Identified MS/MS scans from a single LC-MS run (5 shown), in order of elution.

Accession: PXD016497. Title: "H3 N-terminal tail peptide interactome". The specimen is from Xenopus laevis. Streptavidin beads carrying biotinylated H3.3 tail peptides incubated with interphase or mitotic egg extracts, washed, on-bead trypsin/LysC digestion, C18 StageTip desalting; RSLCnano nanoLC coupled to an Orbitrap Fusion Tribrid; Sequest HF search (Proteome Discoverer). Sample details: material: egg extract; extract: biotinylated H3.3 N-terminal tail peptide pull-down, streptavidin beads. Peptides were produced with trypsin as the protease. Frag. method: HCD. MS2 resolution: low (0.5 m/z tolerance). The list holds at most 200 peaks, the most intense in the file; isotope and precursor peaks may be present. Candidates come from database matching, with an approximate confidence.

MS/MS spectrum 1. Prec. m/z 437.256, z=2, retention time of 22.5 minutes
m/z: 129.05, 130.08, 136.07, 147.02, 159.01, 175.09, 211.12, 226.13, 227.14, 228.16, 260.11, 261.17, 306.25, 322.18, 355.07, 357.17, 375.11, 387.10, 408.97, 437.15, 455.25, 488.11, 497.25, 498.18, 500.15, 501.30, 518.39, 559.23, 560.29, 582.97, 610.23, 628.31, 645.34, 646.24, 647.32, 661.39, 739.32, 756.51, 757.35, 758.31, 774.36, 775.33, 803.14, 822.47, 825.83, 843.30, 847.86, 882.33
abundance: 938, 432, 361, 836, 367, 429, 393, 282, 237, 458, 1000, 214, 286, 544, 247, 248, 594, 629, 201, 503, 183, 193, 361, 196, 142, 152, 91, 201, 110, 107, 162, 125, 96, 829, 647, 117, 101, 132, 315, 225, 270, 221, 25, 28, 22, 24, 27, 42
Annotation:
- 260.11: y(2)
- 129.05: y(1)-H2O
- 147.02: y(1)
- 646.24: y(6)
- 375.11: y(3)
- 228.16: b(2)
- 211.12: b(2)-NH3
- 774.36: y(7)
- 357.17: y(3)-H2O
- 559.23: y(5)
- 488.11: y(4)
- 628.31: y(6)-H2O
Sequence: VQSALDLK
Probability: 99%
PTMs: none
Backbone bonds with an ion: 7 of 7
Order not fixed by the main ion series: none

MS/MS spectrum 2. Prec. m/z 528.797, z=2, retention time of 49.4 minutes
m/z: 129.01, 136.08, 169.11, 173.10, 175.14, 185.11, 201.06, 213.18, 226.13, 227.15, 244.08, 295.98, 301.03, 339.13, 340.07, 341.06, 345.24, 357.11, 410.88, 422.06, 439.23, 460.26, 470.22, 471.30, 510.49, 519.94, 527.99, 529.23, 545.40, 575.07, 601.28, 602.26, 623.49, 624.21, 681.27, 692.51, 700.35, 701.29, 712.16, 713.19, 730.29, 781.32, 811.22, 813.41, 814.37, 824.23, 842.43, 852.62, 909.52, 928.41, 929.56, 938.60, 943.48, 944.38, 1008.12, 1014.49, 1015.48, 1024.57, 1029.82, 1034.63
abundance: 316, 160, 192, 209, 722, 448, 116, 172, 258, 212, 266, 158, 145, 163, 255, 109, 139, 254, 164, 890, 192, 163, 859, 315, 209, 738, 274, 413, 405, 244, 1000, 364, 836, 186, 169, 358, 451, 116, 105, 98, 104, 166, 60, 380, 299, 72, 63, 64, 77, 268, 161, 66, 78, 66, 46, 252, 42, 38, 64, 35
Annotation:
- 601.28: y(5)
- 470.22: y(4)
- 519.94: precursor-H2O^2
- 175.14: y(1)
- 700.35: y(6)
- 813.41: y(7)
- 602.26: y(5) iso1
- 471.30: y(4) iso1
- 928.41: y(8)
- 244.08: b(2)
- 226.13: b(2)-H2O
- 340.07: b(3)-NH3
- 357.11: b(3)
- 439.23: b(4)-NH3
- 339.13: b(3)-H2O
- 929.56: y(8) iso1
- 301.03: y(5)^2
- 701.29: y(6) iso1
Sequence: QDLVMPVVR
Probability: 99%
PTMs: none
Backbone bonds with an ion: 6 of 8
Order not fixed by the main ion series: P6-V8

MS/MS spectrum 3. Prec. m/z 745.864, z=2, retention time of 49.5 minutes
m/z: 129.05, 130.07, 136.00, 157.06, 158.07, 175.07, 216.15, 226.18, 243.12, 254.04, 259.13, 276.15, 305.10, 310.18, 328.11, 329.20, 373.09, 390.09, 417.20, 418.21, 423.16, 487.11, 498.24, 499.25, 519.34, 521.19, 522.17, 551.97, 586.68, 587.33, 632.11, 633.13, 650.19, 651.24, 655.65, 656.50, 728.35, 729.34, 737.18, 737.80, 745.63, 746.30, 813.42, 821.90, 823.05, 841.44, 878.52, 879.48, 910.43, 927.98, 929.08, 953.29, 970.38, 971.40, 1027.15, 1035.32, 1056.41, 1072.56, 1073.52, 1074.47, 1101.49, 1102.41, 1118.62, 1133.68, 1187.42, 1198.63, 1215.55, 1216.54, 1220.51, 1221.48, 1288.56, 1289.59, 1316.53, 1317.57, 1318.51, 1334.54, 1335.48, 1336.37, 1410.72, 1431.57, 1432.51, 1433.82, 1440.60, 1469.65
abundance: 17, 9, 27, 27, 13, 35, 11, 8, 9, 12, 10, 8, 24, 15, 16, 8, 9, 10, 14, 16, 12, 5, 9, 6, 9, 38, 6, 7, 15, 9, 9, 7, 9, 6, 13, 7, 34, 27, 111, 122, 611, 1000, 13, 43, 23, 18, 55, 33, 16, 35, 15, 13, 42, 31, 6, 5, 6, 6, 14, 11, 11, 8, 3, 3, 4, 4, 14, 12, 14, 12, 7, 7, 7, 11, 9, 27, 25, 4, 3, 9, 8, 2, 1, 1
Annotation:
- 737.80: precursor-NH3^2
- 737.18: precursor-H2O^2
- 970.38: b(7)
- 521.19: y(4)
- 175.07: y(1)
- 728.35: b(5)
- 971.40: b(7) iso1
- 1334.54: y(10)
- 157.06: y(1)-H2O
- 136.00: immonium Y
- 1335.48: y(10) iso1
- 841.44: b(6)
- 129.05: a(1)
- 418.21: b(3)
- 910.43: y(7)
- 1220.51: y(9)
- 1073.52: y(8)
- 1215.55: b(9)
- 813.42: a(6)
- 1221.48: y(9) iso1
- 254.04: b(2)-NH3
- 1216.54: b(9) iso1
- 1074.47: y(8) iso1
- 1101.49: b(8)
- 1317.57: y(10)-NH3
- 259.13: y(2)-NH3
- 390.09: y(3)
- 243.12: a(2)
- 650.19: y(5)
- 1318.51: y(10)-NH3 iso1
- 1102.41: b(8) iso1
- 276.15: y(2)
- 1288.56: a(10)
- 1056.41: y(8)-NH3
- 522.17: y(4) iso1
- 1198.63: b(9)-NH3
Sequence: RNFYFLEMNTR
Probability: 99%
PTMs: none
Backbone bonds with an ion: 10 of 10
Protein match: Propionyl-CoA carboxylase alpha chain, mitochondrial (pcca.L, A0A1L8HH71)
Order not fixed by the main ion series: none

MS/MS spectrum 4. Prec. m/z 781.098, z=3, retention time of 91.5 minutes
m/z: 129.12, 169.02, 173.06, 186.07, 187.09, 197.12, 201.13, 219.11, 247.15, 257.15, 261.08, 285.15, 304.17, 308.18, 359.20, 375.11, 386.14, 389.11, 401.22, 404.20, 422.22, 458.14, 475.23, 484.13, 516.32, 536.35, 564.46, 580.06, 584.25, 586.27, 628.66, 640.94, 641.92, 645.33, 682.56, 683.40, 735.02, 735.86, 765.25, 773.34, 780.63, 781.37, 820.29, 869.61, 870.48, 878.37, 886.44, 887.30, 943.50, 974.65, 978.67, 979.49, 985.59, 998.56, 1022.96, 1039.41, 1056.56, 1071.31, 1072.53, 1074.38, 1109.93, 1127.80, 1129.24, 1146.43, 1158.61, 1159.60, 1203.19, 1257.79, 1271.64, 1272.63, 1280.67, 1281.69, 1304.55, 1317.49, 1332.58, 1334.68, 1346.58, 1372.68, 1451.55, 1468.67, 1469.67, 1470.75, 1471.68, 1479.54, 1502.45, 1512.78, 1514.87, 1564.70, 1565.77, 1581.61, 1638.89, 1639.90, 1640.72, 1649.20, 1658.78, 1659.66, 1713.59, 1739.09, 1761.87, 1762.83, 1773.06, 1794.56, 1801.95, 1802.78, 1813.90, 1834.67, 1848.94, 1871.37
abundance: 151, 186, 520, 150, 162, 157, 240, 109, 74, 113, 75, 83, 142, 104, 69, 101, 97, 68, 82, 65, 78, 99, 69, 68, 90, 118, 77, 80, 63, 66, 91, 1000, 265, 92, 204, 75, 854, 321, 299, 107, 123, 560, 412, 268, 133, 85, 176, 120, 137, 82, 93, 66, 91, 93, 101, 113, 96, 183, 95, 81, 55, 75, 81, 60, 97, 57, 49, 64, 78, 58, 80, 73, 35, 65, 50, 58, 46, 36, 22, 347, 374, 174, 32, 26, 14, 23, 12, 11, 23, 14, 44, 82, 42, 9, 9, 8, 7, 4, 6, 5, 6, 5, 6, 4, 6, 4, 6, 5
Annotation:
- 735.02: y(13)^2
- 173.06: a(2)
- 820.29: y(15)^2
- 1469.67: y(13) iso1
- 1468.67: y(13)
- 869.61: y(16)^2
- 201.13: b(2)
- 1071.31: y(20)^2
- 886.44: y(7)
- 943.50: y(17)^2
- 887.30: y(7) iso1
- 1039.41: y(9)-NH3
- 773.34: y(6)
- 458.14: y(12)^3
- 386.14: b(4)
- 1056.56: y(9)
- 978.67: y(18)^2
- 645.33: y(5)
- 985.59: y(8)
- 628.66: y(11)^2
- 516.32: y(4)
- 401.22: y(3)
- 580.06: y(16)^3
- 564.46: y(10)^2
- 1127.80: y(10)
- 586.27: b(6)-H2O
- 1638.89: y(15)
Sequence: TVGQAFVGLPDEAAVLKEDLLR
Probability: 99%
PTMs: none
Backbone bonds with an ion: 16 of 21
Protein match: Uncharacterized protein LOC108708239 (LOC108708239, A0A1L8HFH1)
Order not fixed by the main ion series: T1-V2, G3-Q4, G8-L9, L20-R22

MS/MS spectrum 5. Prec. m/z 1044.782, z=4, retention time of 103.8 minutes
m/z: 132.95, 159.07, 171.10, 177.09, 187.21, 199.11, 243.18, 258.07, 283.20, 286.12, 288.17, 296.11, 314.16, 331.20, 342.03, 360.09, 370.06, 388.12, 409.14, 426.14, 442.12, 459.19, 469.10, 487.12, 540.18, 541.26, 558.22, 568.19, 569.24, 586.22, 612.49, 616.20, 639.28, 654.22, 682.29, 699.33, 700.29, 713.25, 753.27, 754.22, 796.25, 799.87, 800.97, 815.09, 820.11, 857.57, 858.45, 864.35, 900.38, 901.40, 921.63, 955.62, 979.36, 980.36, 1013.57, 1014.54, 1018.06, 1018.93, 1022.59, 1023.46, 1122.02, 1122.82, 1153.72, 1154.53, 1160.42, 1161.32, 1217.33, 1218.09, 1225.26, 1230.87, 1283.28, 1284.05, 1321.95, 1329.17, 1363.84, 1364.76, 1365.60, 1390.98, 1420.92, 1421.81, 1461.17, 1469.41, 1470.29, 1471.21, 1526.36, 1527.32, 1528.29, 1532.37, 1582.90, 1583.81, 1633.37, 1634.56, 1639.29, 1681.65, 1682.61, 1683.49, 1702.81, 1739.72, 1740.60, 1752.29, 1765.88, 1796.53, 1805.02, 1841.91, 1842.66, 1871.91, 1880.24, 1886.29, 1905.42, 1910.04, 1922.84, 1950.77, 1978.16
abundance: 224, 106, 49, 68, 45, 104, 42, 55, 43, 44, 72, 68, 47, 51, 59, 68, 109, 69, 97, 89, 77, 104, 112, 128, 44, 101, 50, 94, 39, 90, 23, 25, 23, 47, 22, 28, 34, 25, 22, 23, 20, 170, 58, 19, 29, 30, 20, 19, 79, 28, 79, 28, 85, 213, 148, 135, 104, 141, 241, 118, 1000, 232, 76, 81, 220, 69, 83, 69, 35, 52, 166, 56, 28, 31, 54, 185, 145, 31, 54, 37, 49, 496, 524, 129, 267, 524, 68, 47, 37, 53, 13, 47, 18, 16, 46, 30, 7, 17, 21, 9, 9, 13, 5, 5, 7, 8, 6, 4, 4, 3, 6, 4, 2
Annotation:
- 1122.02: y(30)^3
- 1469.41: y(26)^2
- 1526.36: y(27)^2
- 799.87: y(15)^2
- 487.12: b(5)
- 469.10: b(5)-H2O
- 370.06: b(4)-H2O
- 159.07: immonium W
- 459.19: a(5)
- 1018.06: y(27)^3
- 568.19: b(6)-H2O
- 586.22: b(6)
- 979.36: b(27)^3 or y(18)^2
- 1217.33: y(22)^2
- 900.38: y(8)
- 921.63: y(17)^2
- 288.17: y(2)
- 388.12: b(4)
- 1420.92: y(25)^2
- 1230.87: y(33)^3
- 569.24: b(6)-H2O iso1
- 1582.90: y(28)^2
- 857.57: y(16)^2
- 901.40: y(8) iso1
- 699.33: b(7)
Sequence: GGSWVVIDPTINPLYMELYADKDSRGGVLEPEGTVEIR
Probability: 98%
PTMs: none
Backbone bonds with an ion: 15 of 37
Protein match: acetyl-CoA carboxylase (LOC108715603, A0A1L8HZX3)
Order not fixed by the main ion series: G1-W4, P9-T10, L14-M16, E17-D21, S24-E30, P31-E36, I37-R38